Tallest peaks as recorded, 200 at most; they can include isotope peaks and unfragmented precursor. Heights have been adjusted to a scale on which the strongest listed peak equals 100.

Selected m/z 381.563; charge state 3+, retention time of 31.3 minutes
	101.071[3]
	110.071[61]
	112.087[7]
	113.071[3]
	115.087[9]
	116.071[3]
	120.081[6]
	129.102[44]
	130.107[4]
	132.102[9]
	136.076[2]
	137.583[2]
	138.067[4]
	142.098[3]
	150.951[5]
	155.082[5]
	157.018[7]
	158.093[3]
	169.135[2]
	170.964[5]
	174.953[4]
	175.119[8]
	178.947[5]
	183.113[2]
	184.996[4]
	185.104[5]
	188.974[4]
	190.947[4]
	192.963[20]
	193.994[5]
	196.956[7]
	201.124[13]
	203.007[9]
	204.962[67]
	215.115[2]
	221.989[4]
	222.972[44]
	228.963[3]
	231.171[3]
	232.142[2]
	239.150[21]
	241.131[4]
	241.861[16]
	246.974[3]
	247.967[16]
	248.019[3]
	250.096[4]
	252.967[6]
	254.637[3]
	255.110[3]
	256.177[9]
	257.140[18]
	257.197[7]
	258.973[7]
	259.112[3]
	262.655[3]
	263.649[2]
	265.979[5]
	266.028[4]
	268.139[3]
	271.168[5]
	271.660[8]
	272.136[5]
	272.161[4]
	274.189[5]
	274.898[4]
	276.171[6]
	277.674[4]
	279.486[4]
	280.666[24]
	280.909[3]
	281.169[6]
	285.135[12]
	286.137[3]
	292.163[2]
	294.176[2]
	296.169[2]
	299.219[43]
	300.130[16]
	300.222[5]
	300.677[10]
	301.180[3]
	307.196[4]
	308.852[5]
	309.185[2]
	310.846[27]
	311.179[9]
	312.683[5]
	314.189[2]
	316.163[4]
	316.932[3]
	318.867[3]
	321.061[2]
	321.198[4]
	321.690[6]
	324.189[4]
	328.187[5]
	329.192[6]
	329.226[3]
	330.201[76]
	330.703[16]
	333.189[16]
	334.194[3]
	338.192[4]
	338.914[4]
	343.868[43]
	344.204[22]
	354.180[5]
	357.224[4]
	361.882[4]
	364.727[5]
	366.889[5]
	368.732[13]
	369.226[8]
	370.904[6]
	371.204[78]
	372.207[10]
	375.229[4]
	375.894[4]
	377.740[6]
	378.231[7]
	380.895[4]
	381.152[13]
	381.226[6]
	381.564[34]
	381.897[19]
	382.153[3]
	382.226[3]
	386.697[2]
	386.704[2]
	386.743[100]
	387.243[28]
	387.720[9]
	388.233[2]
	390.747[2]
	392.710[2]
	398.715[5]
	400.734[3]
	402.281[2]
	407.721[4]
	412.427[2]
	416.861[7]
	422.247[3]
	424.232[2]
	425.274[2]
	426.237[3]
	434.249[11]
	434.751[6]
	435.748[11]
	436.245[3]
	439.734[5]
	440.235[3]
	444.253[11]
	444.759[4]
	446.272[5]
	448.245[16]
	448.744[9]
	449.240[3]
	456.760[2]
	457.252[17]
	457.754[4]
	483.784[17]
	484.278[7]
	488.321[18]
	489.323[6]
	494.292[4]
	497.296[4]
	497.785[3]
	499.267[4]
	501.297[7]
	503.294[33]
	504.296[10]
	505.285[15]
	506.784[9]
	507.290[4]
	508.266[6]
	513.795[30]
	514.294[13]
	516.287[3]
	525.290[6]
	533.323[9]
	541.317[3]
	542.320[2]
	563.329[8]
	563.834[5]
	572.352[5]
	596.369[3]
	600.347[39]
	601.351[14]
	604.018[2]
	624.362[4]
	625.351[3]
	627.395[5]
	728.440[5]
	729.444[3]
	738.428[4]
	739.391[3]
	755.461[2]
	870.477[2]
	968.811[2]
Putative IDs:
#1 VRDQRTRVL (almost certain)
Mods: none
Formula: C47H87N19O14
Theoretical neutral mass: 1141.6680 Da
Explained intensity: 27%
Bonds covered: 6 of 8
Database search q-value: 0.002
Protein match: Protein spinster homolog 3 (SPNS3, Q6ZMD2)
Position in protein: 166-174
Taxon: Homo sapiens
Observed mass: 1141.667 Da
Residues whose order the peaks leave open: V1-R2, T6-R7
Assigned peaks: 101.071 Q immonium, 112.087 R-NH3 immonium, 120.081 b2-NH3^2+, 132.102 y1, 231.171 y2, 239.150 b2-NH3, 241.131 b4-H2O^2+, 256.177 b2, 328.187 b5^2+, 354.180 b3-NH3, 357.224 internal-TRV, 371.204 b3, 372.207 b3 13C, 375.894 prec-NH3^3+, 377.740 y6-H2O^2+, 378.231 y6-NH3^2+, 381.564 prec^3+, 381.897 prec^3+ 13C, 386.743 y6^2+, 387.243 y6^2+ 13C, 435.748 y7-NH3^2+, 444.253 y7^2+, 444.759 y7^2+ 13C, 448.245 b7-NH3^2+, 448.744 b7-NH3^2+ 13C, 456.760 b7^2+, 488.321 y4, 489.323 y4 13C, 497.296 b8-H2O^2+, 497.785 b8-NH3^2+, 499.267 b4, 513.795 y8-NH3^2+, 514.294 y8-NH3^2+ 13C, 542.320 internal-QRTR, 627.395 y5-NH3, 739.391 b6-NH3, 755.461 y6-NH3, 870.477 y7-NH3

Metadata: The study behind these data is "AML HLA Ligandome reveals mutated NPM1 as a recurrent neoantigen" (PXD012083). Sample species: Homo sapiens. Sample conditions: material: peripheral blood mononuclear cells; clinical group: acute myeloid leukemia; extract: HLA-bound peptides (immunoprecipitation). The samples were not digested with a protease. Dissociation method: HCD.